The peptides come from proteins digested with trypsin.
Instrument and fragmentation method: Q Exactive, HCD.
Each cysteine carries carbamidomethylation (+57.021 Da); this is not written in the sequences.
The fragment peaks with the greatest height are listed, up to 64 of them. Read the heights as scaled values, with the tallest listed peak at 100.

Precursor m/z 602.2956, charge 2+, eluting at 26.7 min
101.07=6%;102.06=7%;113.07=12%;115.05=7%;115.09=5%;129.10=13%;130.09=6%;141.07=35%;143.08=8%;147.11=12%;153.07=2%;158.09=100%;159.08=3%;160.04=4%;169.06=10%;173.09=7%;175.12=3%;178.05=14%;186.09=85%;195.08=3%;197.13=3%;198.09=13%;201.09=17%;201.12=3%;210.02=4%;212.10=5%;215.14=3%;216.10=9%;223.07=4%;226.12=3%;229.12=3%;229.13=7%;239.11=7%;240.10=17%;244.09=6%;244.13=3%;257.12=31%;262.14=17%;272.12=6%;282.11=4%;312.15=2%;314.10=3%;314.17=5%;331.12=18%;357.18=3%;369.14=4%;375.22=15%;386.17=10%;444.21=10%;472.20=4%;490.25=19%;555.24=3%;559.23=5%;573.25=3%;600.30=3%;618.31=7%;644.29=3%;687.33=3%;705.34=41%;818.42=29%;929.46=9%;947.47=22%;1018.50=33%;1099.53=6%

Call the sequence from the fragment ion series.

For precursor m/z 602.2956 and charge 2+: neutral mass 1202.577 Da.

y ions, from the C-terminus, starting at water plus a proton (19.018):
y1 147.11: +128.09 = K
y2 262.14: +115.03 = D
y3 375.22: +113.08 = L/I
y4 490.25: +115.03 = D
y5 618.31: +128.06 = Q
y6 705.34: +87.03 = S
y7 818.42: +113.08 = L/I
y8 947.47: +129.05 = E
y9 1018.50: +71.03 = A
End of the y ladder to MH+: 185.08 = a mass that would fit A + N, or G + Q

b ladder (N-terminus first), start = proton (1.007):
b2 186.09: +185.08 = a mass that would fit A + N, or G + Q
b3 257.12: +71.03 = A
b4 386.17: +129.05 = E

These singly charged ions give only part of the sequence: [185.08 Da]AELSQDLDK. L is written for L/I.

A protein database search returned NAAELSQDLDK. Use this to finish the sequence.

NA weighs 185.080, for the gap of 185.08.
The peptide's calculated mass is 1202.578 Da.

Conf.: firm
Identified fragments:
y1: 147.11
y2: 262.14
y3: 375.22
y4: 490.25
y5: 618.31
y6: 705.34
y7: 818.42
y8: 947.47
y9: 1018.50
b2: 186.09
b3: 257.12
b4: 386.17
y1-18: 129.10
y1-17: 130.09
y2-18: 244.13
y5-18: 600.30
y6-18: 687.33
y8-18: 929.46
b2-17: 169.06
b3-18: 239.11
b3-17: 240.10
b4-17: 369.14
a2: 158.09
a3: 229.13
AA-28 internal: 115.09
AA internal: 143.08
AE-28 internal: 173.09
SQ-18 internal: 198.09
AE internal: 201.09
LS internal: 201.12
SQ internal: 216.10
DL internal: 229.12
QD internal: 244.09
AAE internal: 272.12
AEL internal: 314.17
SQD internal: 331.12
QDL internal: 357.18
LSQD internal: 444.21
QDLD internal: 472.20
imm Q: 101.07
imm E: 102.06